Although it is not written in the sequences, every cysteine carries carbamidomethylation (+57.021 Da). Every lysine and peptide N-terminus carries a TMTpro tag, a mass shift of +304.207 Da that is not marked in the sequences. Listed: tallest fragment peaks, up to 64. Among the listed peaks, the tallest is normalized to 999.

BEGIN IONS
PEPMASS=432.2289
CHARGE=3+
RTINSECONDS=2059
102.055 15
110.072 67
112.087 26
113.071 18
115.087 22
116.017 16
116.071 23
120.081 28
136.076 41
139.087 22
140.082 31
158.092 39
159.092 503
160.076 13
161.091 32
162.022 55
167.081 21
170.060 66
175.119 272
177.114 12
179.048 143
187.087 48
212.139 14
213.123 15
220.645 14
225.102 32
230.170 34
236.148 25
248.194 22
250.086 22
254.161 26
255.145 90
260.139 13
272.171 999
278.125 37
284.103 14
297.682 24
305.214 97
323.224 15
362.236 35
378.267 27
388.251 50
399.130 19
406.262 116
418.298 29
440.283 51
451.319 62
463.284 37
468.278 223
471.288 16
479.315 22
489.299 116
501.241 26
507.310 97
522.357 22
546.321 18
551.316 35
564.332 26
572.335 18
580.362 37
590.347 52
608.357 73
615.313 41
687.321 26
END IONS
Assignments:
175.119 → y1+
272.171 → y2+
501.241 → y4+
687.321 → y5+
406.262 → b1+
507.310 → b2+
608.357 → b3+
158.092 → y1-NH3+
254.161 → y2-H2O+
255.145 → y2-NH3+
489.299 → b2-H2O+
590.347 → b3-H2O+
378.267 → a1+
479.315 → a2+
580.362 → a3+
112.087 → imm. R-NH3
159.092 → imm. W
305.214 → cleaved tag
Suggested sequence: TTTWNDPR (almost certain, 98%)
Modified residues: only the fixed ones
Chemical formula: C50[13C]7H88N14[15N]2O18
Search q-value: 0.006
Source protein: BAG family molecular chaperone regulator 3 (BAG3, O95817)
Observed mass: 1293.665 Da
Order taken from the database: N5-D6

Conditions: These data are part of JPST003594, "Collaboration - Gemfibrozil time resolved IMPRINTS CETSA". The sample was taken from Homo sapiens. Proteins were proteolysed with trypsin. Fragmentation by HCD; spectra measured on Q Exactive.